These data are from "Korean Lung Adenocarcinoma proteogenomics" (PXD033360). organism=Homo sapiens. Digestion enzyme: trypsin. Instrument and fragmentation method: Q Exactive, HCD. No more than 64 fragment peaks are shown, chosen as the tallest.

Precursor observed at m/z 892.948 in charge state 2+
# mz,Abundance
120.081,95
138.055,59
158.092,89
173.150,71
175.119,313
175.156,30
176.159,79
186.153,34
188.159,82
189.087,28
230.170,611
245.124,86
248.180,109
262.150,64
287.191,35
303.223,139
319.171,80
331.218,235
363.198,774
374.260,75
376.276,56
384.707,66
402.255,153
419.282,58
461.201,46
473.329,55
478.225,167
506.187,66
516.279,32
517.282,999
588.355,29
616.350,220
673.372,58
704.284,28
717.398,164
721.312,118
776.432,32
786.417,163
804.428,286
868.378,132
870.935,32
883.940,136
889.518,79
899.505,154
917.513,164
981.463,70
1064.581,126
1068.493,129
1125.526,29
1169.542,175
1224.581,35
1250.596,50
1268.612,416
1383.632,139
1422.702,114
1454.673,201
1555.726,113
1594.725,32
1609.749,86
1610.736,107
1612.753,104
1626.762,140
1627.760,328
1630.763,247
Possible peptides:
1. [TMT6plex]-TADVTSLFGGEDTSR, 0.99
Modified residues: a TMT 6/10/11-plex tag on the N-terminus; Theoretical neutral mass: 1783.8791 Da; Matched intensity: 76%; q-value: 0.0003; Protein's organism: Homo sapiens
Matched peaks:
| m/z | ion |
|---|---|
| 175.119 | y1 |
| 262.150 | y2 |
| 363.198 | y3 |
| 478.225 | y4 |
| 721.312 | y7 |
| 868.378 | y8 |
| 981.463 | y9 |
| 1068.493 | y10 |
| 1169.542 | y11 |
| 1268.612 | y12 |
| 1383.632 | y13 |
| 1454.673 | y14 |
| 331.218 | b1 |
| 402.255 | b2 |
| 517.282 | b3 |
| 616.350 | b4 |
| 717.398 | b5 |
| 804.428 | b6 |
| 917.513 | b7 |
| 1064.581 | b8 |
| 1422.702 | b12 |
| 158.092 | y1-NH3 |
| 245.124 | y2-NH3 |
| 461.201 | y4-NH3 |
| 704.284 | y7-NH3 |
| 1250.596 | y12-H2O |
| 786.417 | b6-H2O |
| 899.505 | b7-H2O |
| 303.223 | a1 |
| 374.260 | a2 |
| 588.355 | a4 |
| 776.432 | a6 |
| 889.518 | a7 |
| 883.940 | precursor-H2O^2 |
| 189.087 | int. TS |
| 120.081 | imm(F) |
| 230.170 | cleaved tag |